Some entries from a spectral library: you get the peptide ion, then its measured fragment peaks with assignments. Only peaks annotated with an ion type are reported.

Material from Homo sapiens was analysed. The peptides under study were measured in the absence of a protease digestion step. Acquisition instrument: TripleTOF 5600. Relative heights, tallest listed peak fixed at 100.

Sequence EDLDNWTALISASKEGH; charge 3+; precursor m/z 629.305
156.075 29 y1
159.091 31 imm(W)
201.121 27 internal IS
216.136 33 internal SK
245.078 32 b2
342.145 39 y3
358.172 24 b3
455.178 25 b4-18
470.240 28 y4
557.265 54 y5
557.304 25 y11^2
569.219 23 b5-18
623.296 52 precursor-18^3
650.339 29 y12^2
707.347 35 y13^2
715.338 100 y7
755.291 25 b6-18
764.875 45 y14^2
828.410 48 b15-18^2
828.424 60 y8
941.520 24 y9
1012.538 34 y10
1113.593 41 y11
1171.575 31 b10
1299.687 53 y12
1528.707 25 y14
1641.833 38 y15
Conf.: 99%